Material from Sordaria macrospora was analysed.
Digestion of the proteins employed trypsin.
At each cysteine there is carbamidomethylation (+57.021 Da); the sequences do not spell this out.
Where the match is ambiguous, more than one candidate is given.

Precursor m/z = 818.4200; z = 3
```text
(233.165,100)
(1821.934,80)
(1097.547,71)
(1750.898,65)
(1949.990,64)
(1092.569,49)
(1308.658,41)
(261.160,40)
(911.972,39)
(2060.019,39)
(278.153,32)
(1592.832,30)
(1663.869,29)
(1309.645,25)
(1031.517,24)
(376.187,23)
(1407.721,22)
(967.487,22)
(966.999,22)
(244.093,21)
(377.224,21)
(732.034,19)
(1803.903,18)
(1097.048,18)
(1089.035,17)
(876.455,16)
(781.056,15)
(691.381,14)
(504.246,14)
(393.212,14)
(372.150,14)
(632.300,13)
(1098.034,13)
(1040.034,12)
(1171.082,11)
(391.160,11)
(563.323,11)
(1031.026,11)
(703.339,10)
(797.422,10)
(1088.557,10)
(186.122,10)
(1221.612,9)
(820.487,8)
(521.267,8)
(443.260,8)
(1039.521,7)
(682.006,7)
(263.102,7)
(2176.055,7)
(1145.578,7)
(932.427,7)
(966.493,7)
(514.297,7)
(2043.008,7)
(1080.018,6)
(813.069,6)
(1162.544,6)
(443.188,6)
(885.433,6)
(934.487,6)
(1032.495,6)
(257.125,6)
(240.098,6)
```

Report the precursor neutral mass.
2452.238 Da, which is the difference m/z − 1.00728 multiplied by 3.

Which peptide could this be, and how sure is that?
LFDQQASAGKVSEGTDKQSVVMK
Chance of being right: 0.99
Could also be: none

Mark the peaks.
186.122: int GK; 233.165: a2; 244.093: int DQ; 257.125: int QQ; 261.160: b2; 263.102: int FD; 278.153: y2; 372.150: int DQQ; 376.187: b3; 377.224: y3; 391.160: int FDQ; 443.188: int DQQA; 443.260: int KQSV; 504.246: b4; 563.323: y5; 632.300: b5; 691.381: y6; 703.339: b6; 934.487: y8; 966.493: y19-H2O^2+; 966.999: y19-NH3^2+; 1031.026: y20-NH3^2+; 1039.521: y20^2+; 1080.018: b21-NH3^2+; 1088.557: b21^2+; 1092.569: y10; 1097.048: y21^2+; 1145.578: b11; 1221.612: y11; 1308.658: y12; 1407.721: y13; 1592.832: y15; 1663.869: y16; 1750.898: y17; 1803.903: y18-H2O; 1821.934: y18; 1949.990: y19; 2060.019: b20-NH3; 2176.055: b21